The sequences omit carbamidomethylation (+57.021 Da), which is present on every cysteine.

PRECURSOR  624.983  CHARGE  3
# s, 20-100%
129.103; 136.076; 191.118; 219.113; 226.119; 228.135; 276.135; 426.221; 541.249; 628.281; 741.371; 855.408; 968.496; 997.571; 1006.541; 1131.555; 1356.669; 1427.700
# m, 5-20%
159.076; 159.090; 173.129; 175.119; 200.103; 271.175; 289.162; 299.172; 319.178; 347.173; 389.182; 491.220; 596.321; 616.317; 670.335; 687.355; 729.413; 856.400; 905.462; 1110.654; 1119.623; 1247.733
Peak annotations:
  136.076 imm. Y
  191.118 a2+
  200.103 internal AGA
  219.113 b2+
  226.119 internal PQ
  228.135 internal GAV
  276.135 b3+
  299.172 internal AGAV
  319.178 a4+
  347.173 b4+
  389.182 internal PQY
  426.221 y4+
  596.321 b7-H2O+
  855.408 y8+
  856.400 y8+ M+1
  905.462 b9+
  968.496 y9+
  1131.555 y10+
  1356.669 y12+
  1427.700 y13+
Rank 1: FAGAVAPQYLDISNGGRH (confidence 0.99)
Calculated mass: 1871.9278 Da
Observed mass: 1871.927 Da

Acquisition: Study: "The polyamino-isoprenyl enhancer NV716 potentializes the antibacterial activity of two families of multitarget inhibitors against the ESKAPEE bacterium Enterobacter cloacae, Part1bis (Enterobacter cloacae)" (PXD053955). The sample under study is from Enterobacter cloacae. Sample conditions: strain: ATCC 23355; material: cell lysate; extract: streptavidin enrichment of click-labelled proteins. Digest: trypsin. Data were collected on Q Exactive Plus. Processing: isotope clusters collapsed and converted to charge 1; other peaks left as measured.